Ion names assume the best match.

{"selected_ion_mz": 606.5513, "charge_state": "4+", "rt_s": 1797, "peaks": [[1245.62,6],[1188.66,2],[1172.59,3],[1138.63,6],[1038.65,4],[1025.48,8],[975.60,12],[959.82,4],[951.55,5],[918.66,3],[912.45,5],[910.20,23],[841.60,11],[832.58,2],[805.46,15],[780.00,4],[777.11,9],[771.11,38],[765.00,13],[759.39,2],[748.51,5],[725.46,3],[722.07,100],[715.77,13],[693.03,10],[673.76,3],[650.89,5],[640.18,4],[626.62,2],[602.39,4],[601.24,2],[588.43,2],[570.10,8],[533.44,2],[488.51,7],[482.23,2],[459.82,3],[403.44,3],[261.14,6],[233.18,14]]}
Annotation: y4 at 533.44, y7 +GSQ at 805.46, y7^2+ at 403.44, y8 +I at 918.66, y8^2+ at 459.82, y9 +G at 975.60, y9^2+ at 488.51, y10 +Y at 1138.63, y10^2+ at 570.10, y11^2+ +L at 626.62, y14^2+ +GDE at 777.11, y15^2+ +E at 841.60, y16^2+ +H at 910.20, y19^2+ +GTV at 1038.65, y19^3+ at 693.03, y20^3+ +S at 722.07, y21^3+ +F at 771.11, b2 +LF at 261.14, b11 at 1172.59, y15-H2O^2+ at 832.58, y21-H2O^3+ at 765.00, b10-H2O at 1025.48, a2 at 233.18, b13-H2O^2+ or y20-H2O^3+ at 715.77
Ranking:
1. LFSGTVHEGDELYGIGSQKTER (prob. 0.99)
PTMs: none
Chemical formula: C105H163N29O37
Calculated monoisotopic mass: 2422.1765 Da
Precursor mass error: -0.2 ppm
Intensity explained: 84%
Neutral mass: 2422.176 Da

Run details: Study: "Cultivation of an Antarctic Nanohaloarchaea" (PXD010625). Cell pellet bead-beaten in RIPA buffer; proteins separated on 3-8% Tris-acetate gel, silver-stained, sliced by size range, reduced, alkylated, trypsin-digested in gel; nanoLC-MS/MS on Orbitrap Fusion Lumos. Sample details: run type: fraction series; organism: Candidatus Nanohaloarchaeum antarcticus with Halorubrum lacusprofundi (enrichment co-culture); material: cells (whole cell protein extract); extract: SDS-PAGE gel slice, in-gel trypsin digest; fraction: gel slice 175-315 kDa. Digestion enzyme: trypsin. Run on Orbitrap Fusion Lumos. Fragment m/z values are accurate only to about 0.5.